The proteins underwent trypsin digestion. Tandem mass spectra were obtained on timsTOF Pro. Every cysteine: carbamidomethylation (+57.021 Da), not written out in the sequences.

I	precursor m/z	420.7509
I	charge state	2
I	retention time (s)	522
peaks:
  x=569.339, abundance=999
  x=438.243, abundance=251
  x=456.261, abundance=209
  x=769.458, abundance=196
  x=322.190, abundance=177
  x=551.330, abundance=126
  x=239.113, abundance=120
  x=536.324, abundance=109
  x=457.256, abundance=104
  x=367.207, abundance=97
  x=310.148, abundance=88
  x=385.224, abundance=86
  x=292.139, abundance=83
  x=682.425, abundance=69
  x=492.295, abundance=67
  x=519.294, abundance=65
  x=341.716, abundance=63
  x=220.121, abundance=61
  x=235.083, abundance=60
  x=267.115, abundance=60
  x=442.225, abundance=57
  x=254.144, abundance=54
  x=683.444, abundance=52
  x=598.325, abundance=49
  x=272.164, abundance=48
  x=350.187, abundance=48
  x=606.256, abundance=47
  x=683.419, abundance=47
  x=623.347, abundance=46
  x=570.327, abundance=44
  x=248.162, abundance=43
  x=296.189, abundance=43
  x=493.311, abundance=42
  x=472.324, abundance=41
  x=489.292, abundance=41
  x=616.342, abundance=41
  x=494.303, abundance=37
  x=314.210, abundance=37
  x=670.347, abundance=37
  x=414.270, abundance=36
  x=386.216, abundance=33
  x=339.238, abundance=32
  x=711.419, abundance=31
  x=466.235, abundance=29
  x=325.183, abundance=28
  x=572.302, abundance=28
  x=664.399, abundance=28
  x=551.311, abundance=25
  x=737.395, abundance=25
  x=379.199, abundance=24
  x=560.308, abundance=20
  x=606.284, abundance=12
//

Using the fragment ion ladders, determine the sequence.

Precursor (2+) at m/z 420.7509: neutral mass 839.487 Da.

y series, read from the C-terminus, beginning at water plus a proton (19.018):
y2 248.162: +229.144 = a gap that may be K + T (this step gives no order)
y3 385.224: +137.062 = H
y4 456.261: +71.037 = A
y5 569.339: +113.078 = L/I
y6 682.425: +113.086 = L/I
y7 769.458: +87.033 = S
The whole peptide (MH+) lies 71.04 above the last y ion, matching A

The steps fix ASLLAH[229.144], where a mass stands for residues that they leave open. L is written for L/I.

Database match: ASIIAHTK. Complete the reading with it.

Gap 229.144 -> TK (229.143)
Its calculated mass is 839.487 Da, and the precursor gives 839.487.

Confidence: 99%
Marked peaks:
220.12: y4-NH3 2+
239.11: internal-HT
248.16: y2
272.16: b3
314.21: internal-SII
322.19: internal-IAH
341.72: y6 2+
367.21: y3-H2O
385.22: y3
438.24: y4-H2O
456.26: y4
551.33: y5-H2O
569.34: y5
682.43: y6
769.46: y7